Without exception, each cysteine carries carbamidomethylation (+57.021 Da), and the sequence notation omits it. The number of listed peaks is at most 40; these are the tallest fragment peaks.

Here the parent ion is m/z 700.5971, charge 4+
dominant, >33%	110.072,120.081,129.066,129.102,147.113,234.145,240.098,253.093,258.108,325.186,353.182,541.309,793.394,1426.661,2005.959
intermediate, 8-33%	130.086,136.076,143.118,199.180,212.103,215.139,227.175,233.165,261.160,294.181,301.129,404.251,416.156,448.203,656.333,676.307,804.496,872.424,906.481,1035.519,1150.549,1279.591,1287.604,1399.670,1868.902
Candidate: EQILFYHDLTLFEDELHDHGISK, probability 99%
PTMs: none; Chemical formula: C128H187N31O40; Mass error: +1.5 ppm; Cleavages seen: 14 of 22; Measured neutral mass: 2798.359 Da
Ions assigned: 110.072 = immonium H, 120.081 = immonium F, 129.102 = y1-H2O, 130.086 = y1-NH3, 136.076 = immonium Y, 147.113 = y1, 199.180 = internal-IL-CO, 215.139 = internal-LT, 227.175 = internal-IL, 233.165 = internal-LF-CO, 234.145 = y2, 240.098 = b2-H2O, 253.093 = internal-HD, 258.108 = b2, 261.160 = internal-LF, 301.129 = internal-YH, 353.182 = b3-H2O, 404.251 = y4, 416.156 = internal-YHD, 541.309 = y5, 656.333 = y6, 793.394 = y7, 906.481 = y8, 1035.519 = y9, 1150.549 = y10, 1279.591 = y11, 1426.661 = y12, 1868.902 = y16, 2005.959 = y17

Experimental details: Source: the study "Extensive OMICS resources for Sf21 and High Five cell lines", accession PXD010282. The study's record names Spodoptera frugiperda and Trichoplusia ni. Recorded for this sample: strain: Sf21; material: cells; extract: tryptic peptides, high pH reversed-phase prefractionated; method: MaxQuant Andromeda peak list, HCD FTMS. Proteins were cut into peptides with trypsin. Note that fragments of known charge are reported as if singly charged.